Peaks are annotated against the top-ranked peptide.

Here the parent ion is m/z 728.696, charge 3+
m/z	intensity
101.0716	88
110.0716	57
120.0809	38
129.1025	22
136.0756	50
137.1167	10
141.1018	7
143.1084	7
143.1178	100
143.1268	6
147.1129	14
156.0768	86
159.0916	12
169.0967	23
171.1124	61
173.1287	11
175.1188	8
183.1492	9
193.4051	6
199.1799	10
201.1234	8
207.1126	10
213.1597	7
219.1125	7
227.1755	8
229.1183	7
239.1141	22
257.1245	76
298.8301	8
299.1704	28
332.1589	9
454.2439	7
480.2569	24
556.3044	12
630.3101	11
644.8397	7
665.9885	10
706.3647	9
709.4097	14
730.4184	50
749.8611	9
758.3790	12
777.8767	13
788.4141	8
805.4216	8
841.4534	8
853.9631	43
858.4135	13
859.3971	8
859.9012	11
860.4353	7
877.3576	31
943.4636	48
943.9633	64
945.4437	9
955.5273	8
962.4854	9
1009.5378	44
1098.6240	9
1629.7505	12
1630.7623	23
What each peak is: 156.0768 [y1 +H] | 257.1245 [y2 +T] | 556.3044 [y5 +SLV] | 841.4534 [y7 +WV] | 1009.5378 [y9 +PA] | 777.8767 [y14²⁺] | 859.3971 [y15²⁺ +Y] | 943.4636 [y17²⁺ +PA] | 171.1124 [b2 +GL] | 299.1704 [b3 +Q] | 858.4135 [b16²⁺] | 239.1141 [y2-H2O] | 630.3101 [y11-H2O²⁺] | 143.1178 [a2] | 141.1018 [int. PA-CO] | 169.0967 [int. PA] | 173.1287 [int. SL-CO] | 201.1234 [int. SL] | 213.1597 [int. LV] | 332.1589 [int. PAY] | 454.2439 [int. PAWV] | 101.0716 [Q immonium] | 110.0716 [H immonium] | 136.0756 [Y immonium] | 159.0916 [W immonium] | 859.9012 [y15²⁺ M+1] | 943.9633 [y17²⁺ M+1]
Match: GLQPAYGYGMHPAWVSLVTH
Est. probability: 0.99
PTMs: none; Formula: C102H146N26O26S; Calculated mass: 2183.0622 Da; Explained intensity: 65%; Source protein: Protein DOP1B (DOP1B, Q9Y3R5); Neutral mass: 2183.066 Da

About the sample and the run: The sample derives from Homo sapiens. Experimental condition: material: FFPE prostate tissue; extract: whole cell protein extract; method: super-SILAC spike-in, SAX fractionation, Q Exactive. The fragmentation method was HCD.